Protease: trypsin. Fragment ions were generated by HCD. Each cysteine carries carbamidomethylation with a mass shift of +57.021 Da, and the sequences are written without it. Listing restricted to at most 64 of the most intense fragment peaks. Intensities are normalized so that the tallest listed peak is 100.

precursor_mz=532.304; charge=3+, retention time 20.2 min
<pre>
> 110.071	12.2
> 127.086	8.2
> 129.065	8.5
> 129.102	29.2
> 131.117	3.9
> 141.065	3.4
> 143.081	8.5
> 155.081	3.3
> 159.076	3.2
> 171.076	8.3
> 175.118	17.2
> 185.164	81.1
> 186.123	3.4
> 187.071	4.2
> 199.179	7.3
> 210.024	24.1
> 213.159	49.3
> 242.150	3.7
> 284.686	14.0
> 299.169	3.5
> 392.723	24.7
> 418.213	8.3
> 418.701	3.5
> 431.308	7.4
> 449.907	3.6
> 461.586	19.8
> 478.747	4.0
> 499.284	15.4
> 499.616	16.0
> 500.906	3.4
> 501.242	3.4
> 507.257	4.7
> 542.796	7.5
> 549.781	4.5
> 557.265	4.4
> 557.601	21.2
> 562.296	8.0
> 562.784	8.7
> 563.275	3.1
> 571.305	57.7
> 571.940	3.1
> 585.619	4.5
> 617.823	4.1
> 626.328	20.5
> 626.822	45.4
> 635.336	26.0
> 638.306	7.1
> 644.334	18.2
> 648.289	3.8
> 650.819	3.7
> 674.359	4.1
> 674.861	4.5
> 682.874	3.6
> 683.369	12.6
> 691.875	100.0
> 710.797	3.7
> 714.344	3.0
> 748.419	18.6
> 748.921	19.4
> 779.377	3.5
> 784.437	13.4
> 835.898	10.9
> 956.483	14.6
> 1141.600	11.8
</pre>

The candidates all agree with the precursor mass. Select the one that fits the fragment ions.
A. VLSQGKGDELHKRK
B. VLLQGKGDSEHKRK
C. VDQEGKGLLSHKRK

B, i.e. VLLQGKGDSEHKRK. Matched fragment ions of the b and y series: 5 for A, 13 for B and 4 for C.

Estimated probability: 99%
Interpreted peaks: 110.071 [immonium H], 129.102 [y1-18], 185.164 [a2], 186.123 [int. GK], 213.159 [b2], 242.150 [int. LQ], 284.686 [y4^2], 299.169 [int. LQG], 392.723 [y6^2], 431.308 [y3], 461.586 [y12^3], 478.747 [y8^2], 499.284 [y13^3], 499.616 [y13^3 iso1], 542.796 [y9^2], 562.296 [y10-18^2], 571.305 [y10^2], 626.328 [y11-18^2], 626.822 [y11-17^2], 635.336 [y11^2], 682.874 [y12-18^2], 683.369 [y12-17^2], 691.875 [y12^2], 748.419 [y13^2], 748.921 [y13^2 iso1], 784.437 [y6], 956.483 [y8], 1141.600 [y10]